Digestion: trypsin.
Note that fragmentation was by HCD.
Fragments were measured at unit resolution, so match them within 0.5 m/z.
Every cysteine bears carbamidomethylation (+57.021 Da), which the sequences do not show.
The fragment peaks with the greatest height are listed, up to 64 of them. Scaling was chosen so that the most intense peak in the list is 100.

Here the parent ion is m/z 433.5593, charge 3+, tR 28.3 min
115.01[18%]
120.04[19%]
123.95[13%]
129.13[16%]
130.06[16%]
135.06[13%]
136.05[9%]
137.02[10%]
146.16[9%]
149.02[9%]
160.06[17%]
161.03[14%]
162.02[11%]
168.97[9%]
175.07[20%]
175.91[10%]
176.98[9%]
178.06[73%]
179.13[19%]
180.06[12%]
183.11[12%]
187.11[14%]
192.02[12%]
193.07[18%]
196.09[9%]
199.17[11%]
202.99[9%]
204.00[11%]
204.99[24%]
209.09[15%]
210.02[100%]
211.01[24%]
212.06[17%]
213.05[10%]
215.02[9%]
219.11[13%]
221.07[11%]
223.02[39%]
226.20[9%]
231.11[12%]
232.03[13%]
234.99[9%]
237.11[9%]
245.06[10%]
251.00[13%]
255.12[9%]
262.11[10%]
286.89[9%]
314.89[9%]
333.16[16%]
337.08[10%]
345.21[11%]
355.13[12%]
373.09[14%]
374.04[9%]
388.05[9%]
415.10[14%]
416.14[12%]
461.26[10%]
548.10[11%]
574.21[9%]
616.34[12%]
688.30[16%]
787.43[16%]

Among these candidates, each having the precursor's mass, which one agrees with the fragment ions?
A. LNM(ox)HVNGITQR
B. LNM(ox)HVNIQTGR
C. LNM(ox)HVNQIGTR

Final answer: B, LNM(ox)HVNIQTGR. Totals of matched b and y ions: 5 for A, 8 for B and 5 for C.

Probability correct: 0.95
Fragment matches: 210.02 b2-H2O | 175.07 y1 | 688.30 y6 | 333.16 y3 | 787.43 y7 | 232.03 y2 | 461.26 y4 | 574.21 y5